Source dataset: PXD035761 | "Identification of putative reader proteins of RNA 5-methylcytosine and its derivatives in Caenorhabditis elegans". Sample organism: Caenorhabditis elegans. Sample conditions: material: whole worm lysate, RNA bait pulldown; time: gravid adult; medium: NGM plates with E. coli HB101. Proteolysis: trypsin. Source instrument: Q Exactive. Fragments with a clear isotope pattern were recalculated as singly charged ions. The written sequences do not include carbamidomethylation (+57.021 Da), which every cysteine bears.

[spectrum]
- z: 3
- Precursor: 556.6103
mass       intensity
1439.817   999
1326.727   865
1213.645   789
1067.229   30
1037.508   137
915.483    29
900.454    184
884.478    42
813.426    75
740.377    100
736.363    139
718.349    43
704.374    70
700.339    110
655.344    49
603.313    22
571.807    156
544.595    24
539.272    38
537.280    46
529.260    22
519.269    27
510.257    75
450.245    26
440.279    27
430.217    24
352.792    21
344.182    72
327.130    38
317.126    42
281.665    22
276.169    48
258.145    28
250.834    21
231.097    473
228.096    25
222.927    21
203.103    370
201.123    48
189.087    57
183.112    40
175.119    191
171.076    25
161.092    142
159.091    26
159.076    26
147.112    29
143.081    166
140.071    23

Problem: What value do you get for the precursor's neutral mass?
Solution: (m/z − 1.00728) × 3 = 1666.809 Da.

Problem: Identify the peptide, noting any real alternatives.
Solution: STGNSALHSLYSGFAR (confidence 99%)

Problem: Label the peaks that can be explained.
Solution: 175.119: y1 | 450.245: y4 | 537.280: y5 | 700.339: y6 | 813.426: y7 | 900.454: y8 | 1037.508: y9 | 519.269: y9^2 | 740.377: y14^2 | 189.087: b2 | 510.257: y9-18^2 | 171.076: b2-18 | 228.096: b3-18 | 161.092: a2

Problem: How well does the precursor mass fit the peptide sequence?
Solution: The error is +1.6 ppm, given a calculated m/z of 556.6094.

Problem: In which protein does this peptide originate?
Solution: Aggrecan core protein (CELE_T23E7.2, Q8MXJ1), residues 887 to 902.

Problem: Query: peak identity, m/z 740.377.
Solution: m/z 740.377 is assigned as y14^2, that is, the last 14 residues (GNSALHSLYSGFAR), charge 2+.

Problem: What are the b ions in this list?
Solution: b2.